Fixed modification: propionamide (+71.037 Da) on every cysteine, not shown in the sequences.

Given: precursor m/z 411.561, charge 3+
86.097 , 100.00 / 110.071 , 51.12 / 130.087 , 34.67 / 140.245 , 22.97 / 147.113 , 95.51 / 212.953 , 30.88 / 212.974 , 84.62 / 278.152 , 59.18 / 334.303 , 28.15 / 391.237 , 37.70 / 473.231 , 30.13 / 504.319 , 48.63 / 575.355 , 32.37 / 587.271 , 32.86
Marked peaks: y1 +K (147.113); y2 +M (278.152); y3 +I (391.237); y4 +I (504.319); y5 +A (575.355); b4 (473.231); b5 +N (587.271); y1-NH3 (130.087); imm. L/I (86.097)
Putative IDs:
- KETNNAAIIMK (confidence 0.99)
Mods: none; Theoretical neutral mass: 1231.6595 Da; Bond coverage: 7 of 10; Observed mass: 1231.661 Da; Residues whose order the peaks leave open: K1-N4

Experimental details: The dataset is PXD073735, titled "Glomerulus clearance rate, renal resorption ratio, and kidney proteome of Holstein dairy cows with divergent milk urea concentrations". Sample organism: Bos taurus. Conditions of this sample: strain: German Holstein; material: kidney cortex and medulla; medium: total mixed ration, 15% crude protein. Proteolytic enzyme: trypsin. Mass spectrometer used: Q Exactive HF.